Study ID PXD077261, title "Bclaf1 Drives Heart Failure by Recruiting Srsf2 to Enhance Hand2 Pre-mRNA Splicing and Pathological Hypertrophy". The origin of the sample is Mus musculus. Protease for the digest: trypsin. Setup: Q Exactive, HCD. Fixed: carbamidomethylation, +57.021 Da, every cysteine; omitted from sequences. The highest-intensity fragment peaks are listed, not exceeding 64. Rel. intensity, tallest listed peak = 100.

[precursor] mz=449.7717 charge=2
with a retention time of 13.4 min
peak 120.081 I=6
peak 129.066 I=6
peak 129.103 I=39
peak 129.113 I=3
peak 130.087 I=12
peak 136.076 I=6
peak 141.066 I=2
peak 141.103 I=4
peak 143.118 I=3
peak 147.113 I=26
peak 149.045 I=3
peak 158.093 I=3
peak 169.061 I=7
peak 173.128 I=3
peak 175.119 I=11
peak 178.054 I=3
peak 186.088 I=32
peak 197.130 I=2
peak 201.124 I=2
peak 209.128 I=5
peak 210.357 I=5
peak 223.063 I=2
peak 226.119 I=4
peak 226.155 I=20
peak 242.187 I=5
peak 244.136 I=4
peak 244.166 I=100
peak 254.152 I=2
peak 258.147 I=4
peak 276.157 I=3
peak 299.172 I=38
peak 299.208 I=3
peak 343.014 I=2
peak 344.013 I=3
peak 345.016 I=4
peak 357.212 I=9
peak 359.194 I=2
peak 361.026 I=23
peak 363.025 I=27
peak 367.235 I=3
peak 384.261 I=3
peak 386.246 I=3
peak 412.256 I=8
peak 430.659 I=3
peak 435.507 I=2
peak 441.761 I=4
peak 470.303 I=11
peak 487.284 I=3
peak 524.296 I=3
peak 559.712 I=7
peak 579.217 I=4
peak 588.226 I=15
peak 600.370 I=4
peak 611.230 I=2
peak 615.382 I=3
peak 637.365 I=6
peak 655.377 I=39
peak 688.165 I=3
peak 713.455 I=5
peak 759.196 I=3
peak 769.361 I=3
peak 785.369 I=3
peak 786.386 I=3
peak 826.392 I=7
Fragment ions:
147.113 → y1 +K
244.166 → y2 +P
359.194 → y3 +D
487.284 → y4 +K
600.370 → y5 +L
713.455 → y6 +L
186.088 → b2 +GQ
299.172 → b3 +L
412.256 → b4 +L
655.377 → b6 +KD
129.103 → y1-H2O
130.087 → y1-NH3
226.155 → y2-H2O
169.061 → b2-NH3
637.365 → b6-H2O
158.093 → a2
384.261 → a4
242.187 → internal LK
357.212 → internal LKD
Leading candidate: GQLLKDPK (very strong)
Modifications: none | Error: +0.5 ppm | Intensity explained: 61% | From protein: ATP synthase peripheral stalk subunit OSCP, mitochondrial (Atp5po, Q9DB20) | Residues: 66-73 | Species: Mus musculus | Neutral mass: 897.529 Da | Order not fixed by the main ion series: G1-Q2